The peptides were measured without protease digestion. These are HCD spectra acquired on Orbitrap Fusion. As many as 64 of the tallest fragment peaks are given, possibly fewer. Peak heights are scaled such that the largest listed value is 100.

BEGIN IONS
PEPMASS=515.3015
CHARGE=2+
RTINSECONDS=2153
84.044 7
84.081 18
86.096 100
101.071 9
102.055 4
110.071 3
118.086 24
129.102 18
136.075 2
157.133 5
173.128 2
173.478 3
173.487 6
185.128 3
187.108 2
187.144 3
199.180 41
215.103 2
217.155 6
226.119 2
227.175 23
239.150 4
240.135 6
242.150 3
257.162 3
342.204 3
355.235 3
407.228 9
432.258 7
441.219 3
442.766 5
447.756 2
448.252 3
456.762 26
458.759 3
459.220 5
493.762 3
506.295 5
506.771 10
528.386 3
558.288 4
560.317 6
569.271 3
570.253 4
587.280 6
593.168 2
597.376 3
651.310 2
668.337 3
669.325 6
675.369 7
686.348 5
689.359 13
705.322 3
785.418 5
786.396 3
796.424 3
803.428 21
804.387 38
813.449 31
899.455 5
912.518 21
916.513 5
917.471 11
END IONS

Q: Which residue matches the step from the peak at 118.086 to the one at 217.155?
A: The separation is 99.069, consistent with valine (V) at residue mass 99.068.

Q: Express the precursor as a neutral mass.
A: 1028.588 Da, calculated as (m/z − 1.00728) × 2.

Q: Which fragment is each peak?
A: 84.044: immonium Q-NH3; 84.081: immonium K-NH3; 86.096: immonium L/I; 101.071: immonium Q; 118.086: y1; 187.108: int DV-CO; 199.180: a2; 215.103: int DV; 217.155: y2; 227.175: b2; 242.150: int LQ; 257.162: int QK; 355.235: b3; 407.228: b7 2+; 447.756: b8-H2O 2+; 448.252: b8-NH3 2+; 456.762: b8 2+; 458.759: y8 2+; 459.220: int KNTD; 506.295: precursor-H2O 2+; 597.376: b5; 675.369: y6; 785.418: y7-H2O; 786.396: y7-NH3; 796.424: b7-NH3; 803.428: y7; 813.449: b7; 912.518: b8; 916.513: y8

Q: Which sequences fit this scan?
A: ILQKNTDVV (firm)
Likely interfering peptide: ILDEQGRTV [z=2] - 342.204: b3; 432.258: y4; 560.317: y5; 689.359: y6; 804.387: y7; 917.471: y8